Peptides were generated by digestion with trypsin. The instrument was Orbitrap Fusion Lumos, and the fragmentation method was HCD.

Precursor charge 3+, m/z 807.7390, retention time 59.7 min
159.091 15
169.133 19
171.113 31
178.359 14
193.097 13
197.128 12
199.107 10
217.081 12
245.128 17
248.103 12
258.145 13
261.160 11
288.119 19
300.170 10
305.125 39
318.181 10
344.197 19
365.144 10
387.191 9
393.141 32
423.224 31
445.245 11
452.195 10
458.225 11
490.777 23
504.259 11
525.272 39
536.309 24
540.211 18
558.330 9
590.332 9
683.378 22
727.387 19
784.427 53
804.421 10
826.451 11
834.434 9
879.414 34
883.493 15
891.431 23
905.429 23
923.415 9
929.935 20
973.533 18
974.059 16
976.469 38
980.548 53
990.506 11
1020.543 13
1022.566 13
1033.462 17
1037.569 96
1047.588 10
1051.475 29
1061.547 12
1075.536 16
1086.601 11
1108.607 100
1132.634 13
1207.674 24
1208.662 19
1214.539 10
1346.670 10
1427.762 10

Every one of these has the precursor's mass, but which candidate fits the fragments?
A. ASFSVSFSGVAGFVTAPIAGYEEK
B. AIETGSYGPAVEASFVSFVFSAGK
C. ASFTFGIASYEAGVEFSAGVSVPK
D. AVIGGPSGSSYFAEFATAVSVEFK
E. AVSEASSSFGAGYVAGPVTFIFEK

E. Number of matched b and y ions: 0 for A, 0 for B, 1 for C, 3 for D and 18 for E.

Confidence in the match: 99%
Ion assignments: {"internal PV-CO": 169.133, "b2": 171.113, "internal PV": 197.128, "internal SE": 217.081, "b3": 258.145, "internal FI": 261.160, "internal SEA": 288.119, "b4": 387.191, "y3": 423.224, "internal PVTF": 445.245, "b5": 458.225, "y8++": 490.777, "y4": 536.309, "internal PVTFI": 558.330, "y5": 683.378, "y6": 784.427, "y7": 883.493, "b10": 923.415, "y8": 980.548, "y9-NH3": 1020.543, "b12-H2O": 1033.462, "y9": 1037.569, "b12": 1051.475, "y10": 1108.607, "y11": 1207.674, "b13": 1214.539, "y13": 1427.762}